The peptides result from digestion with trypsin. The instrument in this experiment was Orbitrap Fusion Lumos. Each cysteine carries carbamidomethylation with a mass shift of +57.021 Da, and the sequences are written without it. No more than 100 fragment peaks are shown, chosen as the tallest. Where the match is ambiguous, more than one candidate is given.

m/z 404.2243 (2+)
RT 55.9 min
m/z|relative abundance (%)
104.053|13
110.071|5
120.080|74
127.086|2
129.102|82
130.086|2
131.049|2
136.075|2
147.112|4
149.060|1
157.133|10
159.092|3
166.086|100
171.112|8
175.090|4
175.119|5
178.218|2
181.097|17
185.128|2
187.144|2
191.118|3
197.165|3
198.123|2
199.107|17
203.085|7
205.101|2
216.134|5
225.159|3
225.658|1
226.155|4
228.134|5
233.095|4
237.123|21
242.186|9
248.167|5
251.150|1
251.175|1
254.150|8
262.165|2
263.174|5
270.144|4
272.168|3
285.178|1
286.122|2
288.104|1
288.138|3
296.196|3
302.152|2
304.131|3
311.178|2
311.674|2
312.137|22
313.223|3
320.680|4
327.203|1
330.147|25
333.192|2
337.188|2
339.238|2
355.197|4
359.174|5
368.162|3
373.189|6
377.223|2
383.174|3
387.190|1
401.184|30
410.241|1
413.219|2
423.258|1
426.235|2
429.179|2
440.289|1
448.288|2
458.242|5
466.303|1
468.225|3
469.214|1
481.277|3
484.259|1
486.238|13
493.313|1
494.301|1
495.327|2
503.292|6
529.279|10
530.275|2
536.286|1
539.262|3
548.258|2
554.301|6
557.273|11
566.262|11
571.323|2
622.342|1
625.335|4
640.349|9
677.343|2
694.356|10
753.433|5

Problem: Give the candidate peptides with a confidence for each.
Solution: LKPTMAF
Certainty: 0.99

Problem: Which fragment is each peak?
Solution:
* 166.086 = y_1+
* 237.123 = y_2+
* 368.162 = y_3+
* 469.214 = y_4+
* 566.262 = y_5+
* 694.356 = y_6+
* 242.186 = b_2+
* 339.238 = b_3+
* 440.289 = b_4+
* 571.323 = b_5+
* 225.159 = b_2-NH3+
* 423.258 = b_4-NH3+
* 554.301 = b_5-NH3+
* 625.335 = b_6-NH3+
* 286.122 = int. TMA-H2O
* 304.131 = int. TMA
* 312.137 = int. PTM-H2O
* 327.203 = int. KPT
* 330.147 = int. PTM
* 401.184 = int. PTMA
* 458.242 = int. KPTM
* 104.053 = immonium M
* 120.080 = immonium F

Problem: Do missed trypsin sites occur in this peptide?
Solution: The peptide contains none.

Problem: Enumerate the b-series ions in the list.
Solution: b2, b3, b4 and b5.